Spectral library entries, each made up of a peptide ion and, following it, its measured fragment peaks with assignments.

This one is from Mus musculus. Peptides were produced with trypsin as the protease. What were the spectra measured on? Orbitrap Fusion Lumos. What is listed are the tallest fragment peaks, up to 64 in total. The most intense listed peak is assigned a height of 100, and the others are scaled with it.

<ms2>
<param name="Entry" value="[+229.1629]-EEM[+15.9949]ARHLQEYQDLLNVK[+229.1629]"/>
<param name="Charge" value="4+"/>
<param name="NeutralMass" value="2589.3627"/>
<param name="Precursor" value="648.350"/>
<mzs>120.081 136.076 157.098 167.082 173.150 175.119 176.160 185.092 186.124 213.088 230.171 244.093 248.181 272.172 308.161 359.214 376.277 421.184 431.719 457.230 457.564 458.282 463.308 475.345 477.324 485.330 500.249 507.810 524.791 536.307 542.794 556.791 564.351 572.362 588.821 589.388 600.357 616.377 616.846 620.819 637.887 639.345 639.887 653.342 671.345 671.846 685.342 685.445 688.410 700.867 702.472 720.876 734.875 735.377 745.432 746.370 766.873 767.375 798.427 798.903 831.403 847.905 856.417 888.416</mzs>
<intensities>7 37 5 8 6 11 5 17 5 7 70 7 44 8 5 6 100 9 6 7 8 8 5 34 6 7 10 15 6 9 6 10 8 14 12 58 7 19 35 13 6 16 6 24 7 9 34 6 9 5 15 7 7 8 8 6 8 11 5 6 5 8 65 30</intensities>
<label>"" "imm Y" "" "" "" "" "" "" "" "" "intact tag" "" "" "" "" "b1+" "y1+" "" "b5++" "b9+++" "b9+++ 13C" "" "" "y2+" "" "" "b6++" "" "" "" "" "b7++" "" "y3-NH3+" "" "y3+" "" "" "" "b8++" "" "" "" "" "" "" "b9++" "y4-NH3+" "" "" "y4+" "" "" "" "" "" "b10++" "b10++ 13C" "b5-CH4SO+" "" "" "" "" "b12++"</label>
</ms2>
Estimated probability: 0.99

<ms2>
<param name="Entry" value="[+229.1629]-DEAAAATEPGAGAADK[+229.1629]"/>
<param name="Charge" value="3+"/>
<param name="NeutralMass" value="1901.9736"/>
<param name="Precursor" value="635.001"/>
<mzs>136.076 155.082 175.119 176.160 178.302 209.093 226.119 229.130 230.170 231.098 246.156 248.181 283.140 308.661 326.183 345.198 376.276 383.216 421.217 458.260 459.277 466.245 473.328 474.241 491.304 502.283 512.260 530.278 540.240 545.277 562.340 574.304 584.247 602.841 616.315 629.348 633.375 659.357 687.352 687.390 688.393 690.399 740.357 747.838 758.388 761.435 764.364 776.347 807.180 818.458 831.443 832.886 841.425 859.438 864.951 915.510 942.469 960.484 970.467 988.479 1111.562 1113.579 1361.000 1447.613</mzs>
<intensities>31 56 36 12 13 11 28 8 90 8 14 69 8 8 18 15 82 18 9 19 8 10 9 27 50 10 9 17 9 37 60 84 8 10 92 11 15 11 100 13 16 52 7 9 76 18 9 21 7 27 7 10 37 24 9 38 9 11 20 31 21 16 9 8</intensities>
<label>"" "int. PG" "" "" "" "" "int. PGA" "" "intact tag" "int. TE" "y2++" "" "int. PGAG" "" "" "b1+" "y1+" "" "" "y8++" "" "" "" "b2+" "y2+" "" "" "" "" "b3+" "y3+" "" "" "" "b4+" "" "y4+" "a5+" "b5+" "" "" "y5+" "" "" "b6+" "y6+" "" "" "" "y7+" "a7+" "" "b7-H2O+" "b7+" "" "y8+" "" "a8+" "b8-H2O+" "b8+" "" "" "" ""</label>
</ms2>
Estimated probability: 0.99

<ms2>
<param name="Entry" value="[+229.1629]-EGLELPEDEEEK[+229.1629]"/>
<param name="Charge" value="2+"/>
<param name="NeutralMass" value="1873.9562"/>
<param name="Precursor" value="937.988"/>
<mzs>121.029 133.705 138.369 142.786 143.118 149.060 149.938 159.143 173.150 175.119 176.160 188.160 193.234 227.102 230.170 253.036 331.218 342.130 359.213 376.276 416.234 431.888 501.323 505.318 529.319 600.216 630.366 634.361 658.361 659.804 684.081 689.162 743.452 763.405 771.446 831.336 838.591 878.433 976.808 1076.521 1104.525 1112.565 1162.684 1323.374 1369.800 1382.347</mzs>
<intensities>5 4 4 4 7 5 4 4 7 9 6 6 4 5 88 5 16 13 22 30 34 5 24 12 34 6 29 13 100 5 5 6 10 16 21 6 5 11 5 5 26 5 5 6 5 5</intensities>
<label>"" "" "" "" "" "" "" "" "" "" "" "" "" "int. PE" "intact tag" "" "a1+" "int. PED" "b1+" "y1+" "b2+" "" "a3+" "y2+" "b3+" "int. PEDEE" "a4+" "y3+" "b4+" "" "" "" "a5+" "y4+" "b5+" "" "" "y5+" "" "" "y7+" "b8+" "" "" "" ""</label>
</ms2>
Estimated probability: 0.99